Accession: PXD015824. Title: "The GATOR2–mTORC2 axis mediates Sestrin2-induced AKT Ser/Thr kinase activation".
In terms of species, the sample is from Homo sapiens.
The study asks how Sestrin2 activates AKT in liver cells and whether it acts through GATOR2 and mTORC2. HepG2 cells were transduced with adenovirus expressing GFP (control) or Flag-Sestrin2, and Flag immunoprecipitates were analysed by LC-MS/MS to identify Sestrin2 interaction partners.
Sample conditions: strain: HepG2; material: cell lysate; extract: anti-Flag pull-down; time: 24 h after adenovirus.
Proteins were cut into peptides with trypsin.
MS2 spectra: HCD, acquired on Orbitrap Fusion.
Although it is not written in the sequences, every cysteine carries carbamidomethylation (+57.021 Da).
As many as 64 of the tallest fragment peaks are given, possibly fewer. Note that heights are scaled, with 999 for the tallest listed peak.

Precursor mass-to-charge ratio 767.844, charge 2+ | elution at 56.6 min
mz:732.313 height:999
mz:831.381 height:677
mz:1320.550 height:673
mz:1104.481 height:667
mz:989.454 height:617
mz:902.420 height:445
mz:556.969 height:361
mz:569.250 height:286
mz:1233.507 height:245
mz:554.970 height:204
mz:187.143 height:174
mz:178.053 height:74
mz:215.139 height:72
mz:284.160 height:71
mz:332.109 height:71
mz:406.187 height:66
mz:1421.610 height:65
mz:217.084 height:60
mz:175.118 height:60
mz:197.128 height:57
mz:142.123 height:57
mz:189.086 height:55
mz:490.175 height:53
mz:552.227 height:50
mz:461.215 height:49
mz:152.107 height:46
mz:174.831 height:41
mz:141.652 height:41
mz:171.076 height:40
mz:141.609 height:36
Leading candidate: LTSEDSAVYYCAR (prob. 99%)
Mods: only the fixed ones
Formula: C65H99N17O24S
Calculated monoisotopic mass: 1533.6770 Da
Bond coverage: 11 of 12
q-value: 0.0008
Termini: one end was not made by the enzyme
Order not fixed by the main ion series: C11-A12
Peak labels:
- TS-H2O internal, 171.076
- y1, 175.118
- a2, 187.143
- TS internal, 189.086
- b2-H2O, 197.128
- b2, 215.139
- SE internal, 217.084
- b3-H2O, 284.160
- SED internal, 332.109
- y3, 406.187
- y4-NH3, 552.227
- y4, 569.250
- y5, 732.313
- y6, 831.381
- y7, 902.420
- y8, 989.454
- y9, 1104.481
- y10, 1233.507
- y11, 1320.550
- y12, 1421.610